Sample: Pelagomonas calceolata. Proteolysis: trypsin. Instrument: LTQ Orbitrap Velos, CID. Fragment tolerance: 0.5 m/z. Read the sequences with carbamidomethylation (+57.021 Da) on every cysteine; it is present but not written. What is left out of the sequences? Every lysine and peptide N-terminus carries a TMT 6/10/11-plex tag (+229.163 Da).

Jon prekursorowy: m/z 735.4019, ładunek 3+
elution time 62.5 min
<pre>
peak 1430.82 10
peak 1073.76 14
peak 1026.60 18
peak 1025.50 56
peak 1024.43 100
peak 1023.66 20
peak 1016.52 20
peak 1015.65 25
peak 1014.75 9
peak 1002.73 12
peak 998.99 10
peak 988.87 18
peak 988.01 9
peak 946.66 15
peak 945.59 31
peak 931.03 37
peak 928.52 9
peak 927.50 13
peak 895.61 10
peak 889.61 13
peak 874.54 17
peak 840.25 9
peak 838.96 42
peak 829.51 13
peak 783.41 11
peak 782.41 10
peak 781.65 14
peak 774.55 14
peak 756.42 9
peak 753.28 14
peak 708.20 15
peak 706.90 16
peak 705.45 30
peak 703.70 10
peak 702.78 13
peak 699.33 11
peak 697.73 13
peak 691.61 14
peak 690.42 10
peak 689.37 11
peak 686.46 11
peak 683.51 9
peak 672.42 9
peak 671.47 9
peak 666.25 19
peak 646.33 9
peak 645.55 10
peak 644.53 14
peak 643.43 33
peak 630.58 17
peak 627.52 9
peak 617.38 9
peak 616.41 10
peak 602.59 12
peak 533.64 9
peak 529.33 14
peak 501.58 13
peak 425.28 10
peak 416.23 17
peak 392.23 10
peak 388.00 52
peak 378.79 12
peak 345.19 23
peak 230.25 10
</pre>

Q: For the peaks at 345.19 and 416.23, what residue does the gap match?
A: The gap equals 71.04 and corresponds to alanine (A), which has a residue mass of 71.04.

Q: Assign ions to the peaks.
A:
774.55 → y4
388.00 → y4++
889.61 → y5 +D
1002.73 → y6 +I
1073.76 → y7 +A
630.58 → y8++ +W
666.25 → y9++ +A
781.65 → y11++ +AC
345.19 → b1 +D
416.23 → b2 +A
529.33 → b3 +L
643.43 → b4 +N
874.54 → b6 +AC
945.59 → b7 +A
1430.82 → b11
1015.65 → b14++ +ELK
627.52 → y3-H2O
927.50 → b7-H2O
706.90 → b11-H2O++
686.46 → a5
644.53 → b4 iso1
928.52 → b7-H2O iso1
946.66 → b7 iso1

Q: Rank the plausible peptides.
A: DALNACAWAIDELKR - secure, 99%